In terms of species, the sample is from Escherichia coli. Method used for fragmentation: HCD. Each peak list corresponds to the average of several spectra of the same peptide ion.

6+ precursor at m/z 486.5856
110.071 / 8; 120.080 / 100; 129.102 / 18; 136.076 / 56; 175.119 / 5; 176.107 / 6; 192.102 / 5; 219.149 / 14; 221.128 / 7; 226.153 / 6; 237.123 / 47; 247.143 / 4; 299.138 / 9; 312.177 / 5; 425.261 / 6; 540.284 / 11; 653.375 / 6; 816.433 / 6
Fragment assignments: 175.119 y1+ +R, 312.177 y2+ +H, 425.261 y3+ +L, 540.284 y4+ +D, 653.375 y5+ +L, 816.433 y6+ +Y, 247.143 b2+ +VF, 219.149 a2+, 226.153 int(PK), 110.071 immonium H, 120.080 immonium F, 136.076 immonium Y
Match: VFTYYTPKEESIKLFHDYLDLHR
Estimated probability: 0.90
Alternative assignments: none found
PTMs: none
Chemical formula: C138H200N32O38
Intensity explained: 71%
Species: Escherichia coli
Residues whose order the peaks leave open: V1-F2, T3-D17